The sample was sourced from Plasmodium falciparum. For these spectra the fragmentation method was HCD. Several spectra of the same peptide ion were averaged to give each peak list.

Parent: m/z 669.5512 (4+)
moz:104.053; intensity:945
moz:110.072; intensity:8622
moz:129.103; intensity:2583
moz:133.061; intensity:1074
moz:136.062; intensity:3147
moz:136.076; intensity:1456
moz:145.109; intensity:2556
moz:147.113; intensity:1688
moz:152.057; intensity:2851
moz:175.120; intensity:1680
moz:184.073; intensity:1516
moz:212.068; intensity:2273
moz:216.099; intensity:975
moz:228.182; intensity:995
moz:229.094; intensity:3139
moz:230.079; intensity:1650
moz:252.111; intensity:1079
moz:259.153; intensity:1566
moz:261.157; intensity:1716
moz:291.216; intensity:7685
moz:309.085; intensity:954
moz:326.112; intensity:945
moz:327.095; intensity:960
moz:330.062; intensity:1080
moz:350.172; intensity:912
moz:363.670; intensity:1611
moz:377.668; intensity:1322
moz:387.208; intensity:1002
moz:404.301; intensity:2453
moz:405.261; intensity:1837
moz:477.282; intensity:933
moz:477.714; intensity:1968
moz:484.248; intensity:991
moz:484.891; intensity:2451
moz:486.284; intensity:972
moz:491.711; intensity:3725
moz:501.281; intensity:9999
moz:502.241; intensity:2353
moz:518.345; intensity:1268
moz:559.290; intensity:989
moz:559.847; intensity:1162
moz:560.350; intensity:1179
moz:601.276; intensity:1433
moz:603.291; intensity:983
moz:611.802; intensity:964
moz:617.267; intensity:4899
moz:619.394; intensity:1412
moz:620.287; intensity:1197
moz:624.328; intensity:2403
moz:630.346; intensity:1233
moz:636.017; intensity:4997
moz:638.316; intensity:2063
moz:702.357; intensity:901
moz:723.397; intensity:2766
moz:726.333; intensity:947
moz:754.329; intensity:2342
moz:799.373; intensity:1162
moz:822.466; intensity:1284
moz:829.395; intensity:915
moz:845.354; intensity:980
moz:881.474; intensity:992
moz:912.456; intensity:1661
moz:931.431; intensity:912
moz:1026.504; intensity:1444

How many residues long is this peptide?
21 residues long.

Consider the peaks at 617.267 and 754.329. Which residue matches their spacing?
For a gap of 137.062, the match is histidine (H), with residue mass 137.059.

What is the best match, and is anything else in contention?
[+144.1021]-QNDDHPVNHHNVNLS[+79.9663]NDPTQR, probability 98%

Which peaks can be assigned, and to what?
175.120 = y1 | 501.281 = y4 | 502.241 = b3 | 617.267 = b4 | 754.329 = b5 | 377.668 = b5 2+ | 601.276 = b9 2+ | 484.891 = b11 3+ | 799.373 = y7-H3PO4 | 912.456 = y8-H3PO4 | 1026.504 = y9-H3PO4 | 726.333 = a5 | 110.072 = immonium H | 145.109 = cleaved tag

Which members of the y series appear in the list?
y1 and y4.

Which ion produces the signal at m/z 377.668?
That peak, m/z 377.668, is b5 2+: the first 5 residues (QNDDH), charge 2+.

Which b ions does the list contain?
b3, b4, b5, b9 and b11.